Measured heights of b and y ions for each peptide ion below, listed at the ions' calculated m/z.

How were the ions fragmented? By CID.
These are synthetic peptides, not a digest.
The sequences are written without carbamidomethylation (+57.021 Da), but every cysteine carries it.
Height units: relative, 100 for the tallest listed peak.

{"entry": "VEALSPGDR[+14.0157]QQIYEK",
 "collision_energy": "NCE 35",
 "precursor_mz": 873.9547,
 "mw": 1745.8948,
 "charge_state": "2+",
 "mass_to_charge": [1247.638, 759.899, 1308.691, 1471.754, 978.537, 1334.670, 667.839, 439.219, 624.323, 800.902, 654.346, 824.420, 1195.607, 769.373, 724.381, 1600.797, 300.155, 489.772, 808.420, 598.307, 500.271, 736.381, 276.155, 413.239, 939.489, 1067.548, 547.285, 552.303, 597.324, 470.248, 1093.564, 1447.754, 1518.791],
 "relInt": [100, 99, 66, 45, 44, 36, 35, 33, 28, 27, 17, 17, 16, 12, 11, 11, 10, 10, 10, 8, 7, 7, 6, 6, 6, 6, 4, 4, 4, 3, 3, 3, 2],
 "ion": ["y10", "y13^2", "b12", "b13", "y7", "y11", "y11^2", "y3", "y10^2", "b14^2", "b7", "y14^2", "b11", "b8", "y12^2", "b14", "b3", "y7^2", "y6", "b11^2", "b5", "b13^2", "y2", "b4", "b9", "b10", "y8^2", "y4", "b6", "b9^2", "y8", "y12", "y13"]}

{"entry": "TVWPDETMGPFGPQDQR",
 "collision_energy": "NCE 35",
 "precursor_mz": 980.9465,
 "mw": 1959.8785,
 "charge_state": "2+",
 "mass_to_charge": [880.888, 787.849, 1001.480, 944.458, 700.337, 1574.690, 643.316, 960.413, 1132.520, 1233.568, 1261.556, 303.178, 829.373, 1017.435, 387.203, 728.325, 1318.577, 1362.611, 1415.630, 1658.716, 847.406],
 "relInt": [100, 76, 20, 12, 11, 11, 7, 7, 6, 6, 4, 3, 3, 3, 2, 2, 2, 2, 2, 2, 1],
 "ion": ["y15^2", "y14^2", "y9", "y8", "y6", "y14", "y5", "b8", "y10", "y11", "b11", "y2", "b7", "b9", "b3", "b6", "b12", "y12", "b13", "b15", "y7"]}

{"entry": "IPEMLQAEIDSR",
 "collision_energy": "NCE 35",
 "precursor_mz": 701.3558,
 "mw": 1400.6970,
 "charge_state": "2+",
 "mass_to_charge": [644.814, 1140.561, 818.400, 690.342, 262.151, 931.484, 1062.525, 619.305, 1191.567, 471.227, 490.262, 584.311, 912.450, 377.178, 712.370, 783.407, 1025.534, 340.187, 1288.620, 596.287],
 "relInt": [100, 40, 33, 30, 28, 27, 18, 15, 14, 13, 9, 8, 8, 6, 6, 6, 6, 4, 4, 1],
 "ion": ["y11^2", "b10", "y7", "y6", "y2", "y8", "y9", "y5", "y10", "b4", "y4", "b5", "b8", "y3", "b6", "b7", "b9", "b3", "y11", "y10^2"]}

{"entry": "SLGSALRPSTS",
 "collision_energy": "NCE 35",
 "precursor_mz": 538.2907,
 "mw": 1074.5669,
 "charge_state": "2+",
 "mass_to_charge": [485.769, 547.283, 529.298, 869.484, 875.458, 731.405, 438.233, 660.367, 207.098, 494.775, 970.532, 201.123, 258.145, 416.214, 435.246, 818.437, 345.177, 330.687, 409.722, 343.203, 391.182, 685.399],
 "relInt": [100, 43, 37, 26, 23, 12, 11, 11, 8, 7, 7, 6, 5, 5, 4, 4, 3, 2, 2, 1, 1, 1],
 "ion": ["b10^2", "y5", "b6", "b9", "y9", "y7", "y9^2", "y6", "y2", "y10^2", "b10", "b2", "b3", "b5", "b9^2", "y8", "b4", "y6^2", "y8^2", "b7^2", "y4", "b7"]}

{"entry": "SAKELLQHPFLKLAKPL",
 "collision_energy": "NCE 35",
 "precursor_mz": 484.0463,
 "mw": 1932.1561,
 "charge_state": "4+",
 "mass_to_charge": [592.370, 632.856, 513.839, 696.904, 582.369, 541.371, 428.287, 229.155, 576.314, 271.189, 465.313, 454.253, 502.780, 569.010, 646.398, 529.298, 642.382, 601.361, 388.581, 468.962, 770.441, 416.214, 506.657, 616.049, 549.671, 357.250, 669.466, 335.237, 907.500, 431.268, 321.695, 753.446, 824.003, 342.895, 385.724, 759.482, 782.550, 853.012, 159.076, 526.312, 702.940, 788.964, 1026.671, 287.171, 391.779, 929.618, 422.240, 1151.621, 1264.705, 214.647, 223.827],
 "relInt": [100, 87, 86, 79, 78, 56, 53, 52, 49, 45, 45, 38, 35, 33, 33, 30, 25, 24, 19, 19, 17, 14, 14, 14, 13, 12, 12, 11, 11, 10, 7, 7, 7, 6, 6, 6, 6, 6, 5, 5, 4, 4, 4, 3, 3, 3, 2, 2, 2, 1, 1],
 "ion": ["y15^3", "b11^2", "y9^2", "b12^2", "y10^2", "y5", "y4", "y2", "b10^2", "y5^2", "y8^2", "b8^2", "b9^2", "b15^3", "y11^2", "b5", "b6", "b16^3", "y10^3", "y12^3", "b7", "b4", "y13^3", "y16^3", "y14^3", "y3", "y6", "y6^2", "b8", "y11^3", "b6^2", "b13^2", "y14^2", "y9^3", "b7^2", "y13^2", "y7", "b15^2", "b2", "b14^3", "y12^2", "b14^2", "y9", "b3", "y7^2", "y8", "b11^3", "b10", "b11", "y4^2", "y6^3"]}

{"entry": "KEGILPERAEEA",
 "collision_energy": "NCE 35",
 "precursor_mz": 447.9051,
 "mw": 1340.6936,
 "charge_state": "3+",
 "mass_to_charge": [626.830, 401.190, 541.334, 562.309, 428.250, 801.374, 542.785, 271.171, 462.269, 497.788, 219.098, 319.697, 384.219, 419.177, 457.733, 575.278, 704.321],
 "relInt": [100, 61, 46, 37, 20, 13, 12, 9, 7, 5, 4, 2, 2, 2, 2, 2, 2],
 "ion": ["b11^2", "y7^2", "b5", "b10^2", "b4", "y7", "y10^2", "b5^2", "b8^2", "b9^2", "y2", "b6^2", "b7^2", "y4", "y8^2", "y5", "y6"]}

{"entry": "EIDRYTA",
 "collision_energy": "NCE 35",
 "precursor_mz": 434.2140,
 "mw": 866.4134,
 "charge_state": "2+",
 "mass_to_charge": [389.690, 625.294, 778.373, 191.103, 354.166, 243.134, 358.161, 510.267, 677.325, 369.693, 514.262],
 "relInt": [100, 59, 45, 41, 23, 18, 14, 14, 9, 5, 5],
 "ion": ["b6^2", "y5", "b6", "y2", "y3", "b2", "b3", "y4", "b5", "y6^2", "b4"]}

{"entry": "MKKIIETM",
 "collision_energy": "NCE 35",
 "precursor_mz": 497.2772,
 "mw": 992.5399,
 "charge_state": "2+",
 "mass_to_charge": [734.412, 614.406, 743.448, 251.106, 422.752, 431.757, 844.496, 862.507, 260.143, 380.149, 150.058, 388.238, 372.228, 606.317],
 "relInt": [100, 75, 75, 69, 69, 69, 50, 38, 31, 31, 25, 12, 6, 6],
 "ion": ["y6", "b5", "b6", "y2", "b7^2", "y7^2", "b7", "y7", "b2", "y3", "y1", "b3", "b6^2", "y5"]}

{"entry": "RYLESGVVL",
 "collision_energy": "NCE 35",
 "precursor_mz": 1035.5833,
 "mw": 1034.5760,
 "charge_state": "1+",
 "mass_to_charge": [904.489, 562.298, 805.420, 433.256, 706.352, 649.330, 320.172, 603.335, 879.482, 387.260],
 "relInt": [100, 96, 49, 20, 20, 19, 5, 3, 3, 2],
 "ion": ["b8", "b4", "b7", "b3", "b6", "b5", "b2", "y6", "y8", "y4"]}

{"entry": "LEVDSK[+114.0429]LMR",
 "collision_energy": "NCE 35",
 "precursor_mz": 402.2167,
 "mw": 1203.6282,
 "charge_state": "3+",
 "mass_to_charge": [481.758, 243.134, 419.243, 374.710, 546.279, 306.159, 457.229, 432.224, 175.119, 393.703, 331.194, 544.261, 342.202, 450.245, 748.413, 210.125, 515.766, 661.381, 863.440, 899.483],
 "relInt": [100, 48, 36, 33, 30, 26, 14, 13, 11, 10, 6, 5, 4, 3, 3, 2, 1, 1, 1, 1],
 "ion": ["y7^2", "b2", "y3", "y5^2", "y8^2", "y2", "b4", "y6^2", "y1", "b6^2", "y4^2", "b5", "b3", "b7^2", "y5", "y3^2", "b8^2", "y4", "y6", "b7"]}

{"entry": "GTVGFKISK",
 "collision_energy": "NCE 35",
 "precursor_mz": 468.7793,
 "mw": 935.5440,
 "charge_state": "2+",
 "mass_to_charge": [389.745, 679.414, 440.269, 778.482, 622.392, 703.414, 790.446, 234.145, 340.211, 347.229, 462.235, 147.113, 159.076, 475.324, 315.166, 590.330, 258.145, 395.727],
 "relInt": [100, 78, 25, 21, 18, 16, 15, 12, 11, 10, 6, 5, 5, 4, 3, 3, 2, 2],
 "ion": ["y7^2", "y6", "y8^2", "y7", "y5", "b7", "b8", "y2", "y6^2", "y3", "b5", "y1", "b2", "y4", "b4", "b6", "b3", "b8^2"]}

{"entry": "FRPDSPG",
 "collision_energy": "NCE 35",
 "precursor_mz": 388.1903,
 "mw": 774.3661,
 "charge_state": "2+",
 "mass_to_charge": [603.289, 173.092, 350.674, 304.177, 472.204, 516.257, 260.124, 302.148, 314.656],
 "relInt": [100, 68, 47, 23, 22, 10, 8, 1, 1],
 "ion": ["b5", "y2", "b6^2", "b2", "y5", "b4", "y3", "b5^2", "y6^2"]}

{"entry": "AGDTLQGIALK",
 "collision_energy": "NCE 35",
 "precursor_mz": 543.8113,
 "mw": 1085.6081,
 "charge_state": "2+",
 "mass_to_charge": [629.398, 501.340, 331.234, 756.389, 458.225, 586.283, 742.482, 940.510, 843.530, 345.140, 827.426, 479.782, 260.197, 244.093, 444.318, 958.557, 508.293, 371.745, 643.305, 422.269, 1015.578],
 "relInt": [100, 85, 79, 54, 50, 39, 39, 35, 22, 18, 18, 16, 15, 10, 10, 7, 6, 5, 5, 4, 2],
 "ion": ["y6", "y5", "y3", "b8", "b5", "b6", "y7", "b10", "y8", "b4", "b9", "y9^2", "y2", "b3", "y4", "y9", "y10^2", "y7^2", "b7", "y8^2", "y10"]}